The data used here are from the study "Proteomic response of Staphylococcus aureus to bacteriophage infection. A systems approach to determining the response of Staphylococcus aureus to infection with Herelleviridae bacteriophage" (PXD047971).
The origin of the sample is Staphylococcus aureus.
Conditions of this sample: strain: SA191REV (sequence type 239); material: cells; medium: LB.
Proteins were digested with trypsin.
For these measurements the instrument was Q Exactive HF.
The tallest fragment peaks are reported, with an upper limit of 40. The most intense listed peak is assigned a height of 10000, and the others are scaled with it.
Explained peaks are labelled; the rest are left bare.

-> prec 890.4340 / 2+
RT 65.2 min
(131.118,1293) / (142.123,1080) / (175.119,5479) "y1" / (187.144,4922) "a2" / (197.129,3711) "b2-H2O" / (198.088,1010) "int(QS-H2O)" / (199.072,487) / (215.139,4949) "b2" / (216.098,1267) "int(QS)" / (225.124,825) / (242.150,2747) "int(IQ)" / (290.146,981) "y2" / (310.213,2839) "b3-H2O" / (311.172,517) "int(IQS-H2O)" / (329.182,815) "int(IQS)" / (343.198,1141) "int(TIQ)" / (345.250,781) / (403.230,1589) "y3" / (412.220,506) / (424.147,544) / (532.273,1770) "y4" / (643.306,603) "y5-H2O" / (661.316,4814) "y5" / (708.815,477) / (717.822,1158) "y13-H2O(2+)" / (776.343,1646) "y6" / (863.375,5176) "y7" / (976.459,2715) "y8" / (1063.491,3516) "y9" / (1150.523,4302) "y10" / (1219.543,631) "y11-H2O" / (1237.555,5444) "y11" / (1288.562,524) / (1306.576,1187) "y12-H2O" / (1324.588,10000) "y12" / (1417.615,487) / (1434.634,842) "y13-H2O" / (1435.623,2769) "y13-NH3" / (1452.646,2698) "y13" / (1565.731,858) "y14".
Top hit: ITIQSSSSLSDEEIDR (99%)
Modifications: none | Theoretical neutral mass: 1778.8534 Da | Mass error: +0.0 ppm | Backbone bonds with an ion: 14 of 15 | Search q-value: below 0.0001 | Neutral mass: 1778.853 Da | Order taken from the database: I1-T2